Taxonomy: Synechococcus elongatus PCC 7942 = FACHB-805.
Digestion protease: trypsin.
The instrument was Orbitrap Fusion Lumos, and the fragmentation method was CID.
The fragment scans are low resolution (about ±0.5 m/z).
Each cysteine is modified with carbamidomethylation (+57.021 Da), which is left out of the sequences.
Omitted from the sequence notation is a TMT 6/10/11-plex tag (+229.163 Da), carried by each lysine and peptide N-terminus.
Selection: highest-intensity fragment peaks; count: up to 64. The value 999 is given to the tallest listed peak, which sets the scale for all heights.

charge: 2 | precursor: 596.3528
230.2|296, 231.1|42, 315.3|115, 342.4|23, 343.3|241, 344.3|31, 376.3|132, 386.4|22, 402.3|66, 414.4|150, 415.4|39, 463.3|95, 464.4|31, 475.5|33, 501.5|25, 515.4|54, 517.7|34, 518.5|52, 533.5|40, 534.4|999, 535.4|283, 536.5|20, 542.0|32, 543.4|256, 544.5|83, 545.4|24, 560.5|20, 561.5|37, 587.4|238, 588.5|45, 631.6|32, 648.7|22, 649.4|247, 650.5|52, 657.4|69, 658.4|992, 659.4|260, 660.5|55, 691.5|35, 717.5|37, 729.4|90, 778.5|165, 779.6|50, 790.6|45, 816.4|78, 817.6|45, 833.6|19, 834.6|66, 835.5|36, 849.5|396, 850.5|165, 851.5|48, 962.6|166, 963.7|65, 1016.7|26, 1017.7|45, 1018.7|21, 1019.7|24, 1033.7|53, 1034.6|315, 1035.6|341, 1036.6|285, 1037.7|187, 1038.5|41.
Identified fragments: 376.3 = y1 +K, 463.3 = y2 +S, 534.4 = y3 +A, 649.4 = y4 +D, 778.5 = y5 +E, 849.5 = y6 +A, 343.3 = b1 +L, 414.4 = b2 +A, 543.4 = b3 +E, 658.4 = b4 +D, 729.4 = b5 +A, 315.3 = a1, 386.4 = a2, 515.4 = a3, 587.4 = p-H2O 2+, 415.4 = b2 13C, 464.4 = y2 13C, 535.4 = y3 13C, 544.5 = b3 13C, 650.5 = y4 13C, 659.4 = b4 13C, 779.6 = y5 13C, 850.5 = y6 13C
Top hit: LAEDASK
Chance of being right: 0.99
Close rivals: none
PTMs: only the fixed ones
Elemental formula: C46[13C]8H92N10[15N]2O17
Share of listed intensity explained: 63%
Cleavages seen: 6 of 6
Precursor neutral mass: 1190.691 Da
Order taken from the database: none